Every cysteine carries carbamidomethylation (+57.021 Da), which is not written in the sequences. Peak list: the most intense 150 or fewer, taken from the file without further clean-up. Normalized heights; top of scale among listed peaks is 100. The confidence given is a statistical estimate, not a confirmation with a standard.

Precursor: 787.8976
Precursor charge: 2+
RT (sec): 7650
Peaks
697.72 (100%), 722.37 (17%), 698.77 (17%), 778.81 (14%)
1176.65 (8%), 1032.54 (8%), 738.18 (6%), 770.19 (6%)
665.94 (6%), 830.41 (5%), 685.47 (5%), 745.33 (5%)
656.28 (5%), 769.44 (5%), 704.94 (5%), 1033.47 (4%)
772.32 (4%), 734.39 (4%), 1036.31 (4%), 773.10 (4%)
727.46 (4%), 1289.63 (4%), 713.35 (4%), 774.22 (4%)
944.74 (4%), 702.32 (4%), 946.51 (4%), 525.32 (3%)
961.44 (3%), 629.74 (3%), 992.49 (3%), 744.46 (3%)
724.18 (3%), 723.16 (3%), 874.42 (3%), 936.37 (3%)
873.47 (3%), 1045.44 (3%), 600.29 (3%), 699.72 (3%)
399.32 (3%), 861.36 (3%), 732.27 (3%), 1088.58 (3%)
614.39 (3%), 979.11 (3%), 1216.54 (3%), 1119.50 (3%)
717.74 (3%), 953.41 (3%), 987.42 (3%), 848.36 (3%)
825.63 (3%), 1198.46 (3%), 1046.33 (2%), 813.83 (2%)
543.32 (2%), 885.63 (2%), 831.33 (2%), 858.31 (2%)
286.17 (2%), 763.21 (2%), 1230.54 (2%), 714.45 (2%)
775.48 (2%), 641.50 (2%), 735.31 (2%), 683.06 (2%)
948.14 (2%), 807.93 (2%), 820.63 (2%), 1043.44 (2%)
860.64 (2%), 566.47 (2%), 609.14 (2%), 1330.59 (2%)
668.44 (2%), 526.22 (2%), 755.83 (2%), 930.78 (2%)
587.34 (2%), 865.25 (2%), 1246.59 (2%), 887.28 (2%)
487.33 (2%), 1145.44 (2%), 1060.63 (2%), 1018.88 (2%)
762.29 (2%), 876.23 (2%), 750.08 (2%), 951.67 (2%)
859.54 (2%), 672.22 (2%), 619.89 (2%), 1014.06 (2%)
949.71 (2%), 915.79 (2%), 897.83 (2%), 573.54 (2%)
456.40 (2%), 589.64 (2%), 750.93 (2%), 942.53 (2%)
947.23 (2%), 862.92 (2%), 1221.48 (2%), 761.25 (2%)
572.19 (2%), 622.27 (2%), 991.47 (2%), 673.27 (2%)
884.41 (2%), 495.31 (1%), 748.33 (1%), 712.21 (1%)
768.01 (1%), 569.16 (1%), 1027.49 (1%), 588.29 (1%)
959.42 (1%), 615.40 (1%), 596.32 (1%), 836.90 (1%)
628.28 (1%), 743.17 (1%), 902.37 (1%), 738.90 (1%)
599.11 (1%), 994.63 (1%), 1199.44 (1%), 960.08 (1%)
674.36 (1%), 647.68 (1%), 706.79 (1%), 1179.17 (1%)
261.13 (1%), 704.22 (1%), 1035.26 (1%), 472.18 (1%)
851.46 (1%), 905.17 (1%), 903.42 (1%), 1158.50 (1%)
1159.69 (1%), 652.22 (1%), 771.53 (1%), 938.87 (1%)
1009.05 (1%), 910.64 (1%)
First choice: GDILGSAMQNTQNLL (firm, 99%)
Molecular formula: C65H111N19O24S
Calculated mass: 1573.7770 Da
Precursor mass error: +2.3 ppm
Explained intensity: 17%
Bond coverage: 11 of 14
Identified fragments: y6 702.32 | y7 830.41 | y8 961.44 | y9 1032.54 | y10 1119.50 | y12 1289.63 | b3 286.17 | b4 399.32 | b6 543.32 | b7 614.39 | b8 745.33 | b9 873.47 | b10 987.42 | b11 1088.58 | b12 1216.54 | b13 1330.59 | b6-H2O 525.32 | b12-H2O 1198.46 | p-H2O^2+ 778.81 | b7 isotope 615.40 | y7 isotope 831.33 | y9 isotope 1033.47 | b12-H2O isotope 1199.44

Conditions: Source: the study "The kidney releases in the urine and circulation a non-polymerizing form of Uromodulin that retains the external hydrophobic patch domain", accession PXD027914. Sample: Homo sapiens. The study asks whether a non-polymerizing form of uromodulin that keeps the external hydrophobic patch (THP+EHP) exists in urine and serum. Uromodulin was immunoprecipitated from human urine (after removing polymerizing THP) or from serum and digested with trypsin or chymotrypsin to map its C terminus by LC-MS/MS with different fragmentation modes. Recorded for this sample: method: Orbitrap Fusion Lumos, chymotrypsin digest, CID. Protein cleavage by chymotrypsin. Fragmentation mode: CID. MS2 resolution: low (0.5 m/z tolerance).